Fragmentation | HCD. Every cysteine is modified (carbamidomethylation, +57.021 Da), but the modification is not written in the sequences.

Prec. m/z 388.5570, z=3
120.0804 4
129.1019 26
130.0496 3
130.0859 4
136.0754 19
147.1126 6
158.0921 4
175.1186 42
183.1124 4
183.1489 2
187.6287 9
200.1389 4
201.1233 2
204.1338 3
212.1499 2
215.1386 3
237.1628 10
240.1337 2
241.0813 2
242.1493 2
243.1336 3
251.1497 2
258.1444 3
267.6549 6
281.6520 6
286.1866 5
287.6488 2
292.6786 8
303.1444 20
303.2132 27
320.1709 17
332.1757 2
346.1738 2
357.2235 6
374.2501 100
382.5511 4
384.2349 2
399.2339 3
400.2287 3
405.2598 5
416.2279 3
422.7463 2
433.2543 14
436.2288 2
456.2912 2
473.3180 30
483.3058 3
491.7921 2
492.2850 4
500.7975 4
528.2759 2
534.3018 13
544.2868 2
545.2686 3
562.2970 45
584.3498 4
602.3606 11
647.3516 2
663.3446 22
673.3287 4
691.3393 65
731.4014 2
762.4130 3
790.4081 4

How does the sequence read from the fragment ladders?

In neutral form, the 3+ precursor at m/z 388.5570 has a mass of 1162.649 Da.

y ions in order from the C-terminus, measured from water plus a proton (19.018):
y1 175.1186: +156.1008 = R
y2 303.2132: +128.0946 = K
y3 374.2501: +71.0369 = A
y4 473.3180: +99.0679 = V
y5 602.3606: +129.0426 = E
y6 731.4014: +129.0408 = E
Spacing between the final y ion and MH+: 432.26 = a gap that this step does not resolve

The b series goes from the N-terminus, and its starting value is a proton (1.007):
b2 320.1709: +319.1636 = maybe R + Y; order not shown
b3 433.2543: +113.0834 = L/I
b4 562.2970: +129.0427 = E
b5 691.3393: +129.0423 = E
b6 790.4081: +99.0688 = V
Between the last b ion and the whole peptide (MH+ - H2O): 355.24 = a gap that this step does not resolve

These steps get as far as <319.1636>LEEVAKR, leaving the gaps open. Any L could be I.

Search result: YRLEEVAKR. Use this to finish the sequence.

319.1636 Da is YR, whose residues add up to 319.164.
Whole peptide: calculated 1162.646 Da, measured 1162.649.

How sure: firm, 99%
Fragment ions:
* 136.0754 = immonium Y
* 158.0921 = y1-NH3
* 175.1186 = y1
* 187.6287 = y3++
* 200.1389 = internal AK
* 215.1386 = internal LE-CO
* 237.1628 = y4++
* 243.1336 = internal LE
* 281.6520 = b4++
* 286.1866 = y2-NH3
* 292.6786 = y5-H2O++
* 303.1444 = b2-NH3
* 303.2132 = y2
* 320.1709 = b2
* 346.1738 = b5++
* 357.2235 = y3-NH3
* 374.2501 = y3
* 382.5511 = prec-H2O+++
* 399.2339 = internal RLE
* 405.2598 = a3
* 416.2279 = b3-NH3
* 422.7463 = y7++
* 433.2543 = b3
* 456.2912 = y4-NH3
* 473.3180 = y4
* 491.7921 = y8-H2O++
* 492.2850 = y8-NH3++
* 500.7975 = y8++
* 528.2759 = internal RLEE
* 534.3018 = a4
* 544.2868 = b4-H2O
* 545.2686 = b4-NH3
* 562.2970 = b4
* 584.3498 = y5-H2O
* 602.3606 = y5
* 663.3446 = a5
* 673.3287 = b5-H2O
* 691.3393 = b5
* 731.4014 = y6
* 762.4130 = a6
* 790.4081 = b6